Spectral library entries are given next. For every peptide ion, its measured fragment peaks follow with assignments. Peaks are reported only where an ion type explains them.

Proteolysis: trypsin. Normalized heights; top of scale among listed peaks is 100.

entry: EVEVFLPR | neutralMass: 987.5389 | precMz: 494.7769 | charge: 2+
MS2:
102.054: 33 <a1>
120.080: 40 <imm(F)>
175.119: 32 <y1>
201.123: 74 <a2>
229.117: 27 <b2>
255.145: 18 <y2-NH3>
272.172: 37 <y2>
340.151: 16 <b3-H2O>
532.324: 100 <y4>
631.394: 49 <y5>
742.420: 21 <y6-H2O>
760.436: 91 <y6>
P(correct): 98%

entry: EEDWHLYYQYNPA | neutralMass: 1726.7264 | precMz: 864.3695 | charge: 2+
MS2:
110.071: 9 <imm(H)>
136.075: 36 <imm(Y)>
159.090: 4 <imm(W)>
187.107: 100 <y2>
231.098: 2 <a2>
278.113: 3 <int. YN>
284.124: 5 <y3-NH3>
292.129: 5 <int. YQ>
301.150: 7 <y3>
414.211: 2 <int. HLY>
552.253: 2 <int. DWHL>
669.258: 10 <a5>
679.249: 9 <b5-H2O>
697.257: 20 <b5>
782.350: 8 <a6>
810.341: 30 <b6>
945.412: 6 <a7>
955.393: 15 <b7-H2O>
973.404: 26 <b7>
1108.476: 5 <a8>
1118.458: 6 <b8-H2O>
1136.468: 19 <b8>
1236.532: 3 <a9>
1246.514: 5 <b9-H2O>
1264.528: 21 <b9>
1399.603: 3 <a10>
1427.598: 5 <b10>
1523.625: 3 <b11-H2O>
1541.635: 7 <b11>
P(correct): 99%

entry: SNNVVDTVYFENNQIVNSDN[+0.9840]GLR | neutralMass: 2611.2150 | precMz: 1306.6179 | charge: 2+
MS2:
175.117: 18 <y1>
202.082: 48 <b2>
214.119: 9 <int. NV>
299.099: 7 <b3-NH3>
313.186: 4 <int. NVV>
316.123: 48 <b3>
328.161: 8 <int. NNV>
345.225: 99 <y3>
387.198: 28 <a4>
398.165: 11 <b4-NH3>
415.193: 73 <b4>
428.213: 5 <int. NVVD>
442.242: 8 <y4-H2O>
460.252: 59 <y4>
497.236: 15 <b5-NH3>
511.253: 5 <int. TVYF>
514.264: 25 <b5>
575.277: 13 <y5>
612.263: 7 <b6-NH3>
629.289: 11 <b6>
644.295: 5 <y6-H2O>
662.310: 34 <y6>
712.323: 26 <b7-H2O>
730.340: 24 <b7>
759.325: 13 <y7-NH3>
776.353: 100 <y7>
801.404: 5 <a8>
811.389: 31 <b8-H2O>
829.403: 19 <b8>
875.420: 85 <y8>
974.449: 11 <b9-H2O>
988.505: 41 <y9>
992.461: 9 <b9>
1230.605: 26 <y11>
1327.626: 7 <y12-NH3>
1344.651: 43 <y12>
1455.668: 11 <y13-H2O>
1473.693: 49 <y13>
1620.761: 52 <y14>
1783.821: 71 <y15>
P(correct): 99%

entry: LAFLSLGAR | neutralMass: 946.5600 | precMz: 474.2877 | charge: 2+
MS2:
120.080: 79 <imm(F)>
157.131: 42 <a2>
175.118: 56 <y1>
185.130: 38 <b2>
201.123: 5 <int. LS>
233.165: 20 <int. FL-CO>
261.160: 9 <int. FL>
303.172: 10 <y3>
332.197: 14 <b3>
416.265: 13 <y4>
503.294: 100 <y5>
616.381: 69 <y6>
763.445: 93 <y7>
834.485: 48 <y8>
P(correct): 99%